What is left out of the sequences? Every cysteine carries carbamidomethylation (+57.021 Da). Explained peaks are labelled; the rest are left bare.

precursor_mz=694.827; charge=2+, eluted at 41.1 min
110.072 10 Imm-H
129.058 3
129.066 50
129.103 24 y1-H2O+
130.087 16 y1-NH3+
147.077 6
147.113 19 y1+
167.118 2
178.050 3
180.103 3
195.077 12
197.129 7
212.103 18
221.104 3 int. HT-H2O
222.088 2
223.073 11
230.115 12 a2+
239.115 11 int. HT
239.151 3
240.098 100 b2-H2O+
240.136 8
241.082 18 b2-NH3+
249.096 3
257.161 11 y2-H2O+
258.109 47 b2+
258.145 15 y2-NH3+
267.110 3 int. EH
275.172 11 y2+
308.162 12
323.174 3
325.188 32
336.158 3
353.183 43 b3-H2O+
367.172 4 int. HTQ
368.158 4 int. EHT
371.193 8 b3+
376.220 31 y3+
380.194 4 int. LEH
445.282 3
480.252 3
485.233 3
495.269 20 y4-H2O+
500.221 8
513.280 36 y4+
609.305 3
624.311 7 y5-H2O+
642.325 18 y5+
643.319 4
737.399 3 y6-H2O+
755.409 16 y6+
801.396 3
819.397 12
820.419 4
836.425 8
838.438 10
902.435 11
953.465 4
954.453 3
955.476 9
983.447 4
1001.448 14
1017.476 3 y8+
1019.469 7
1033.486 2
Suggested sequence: EQIMMLEHTQK picked at isotope +1 0.90
Modified residues: none; Calculated monoisotopic mass: 1386.6636 Da; Matched intensity: 63%; From protein: Guanylate-binding protein 6 (GBP6, Q6ZN66); Location: 544-554

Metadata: The material is from Homo sapiens. Proteolytic enzyme: trypsin. Fragmentation method: HCD.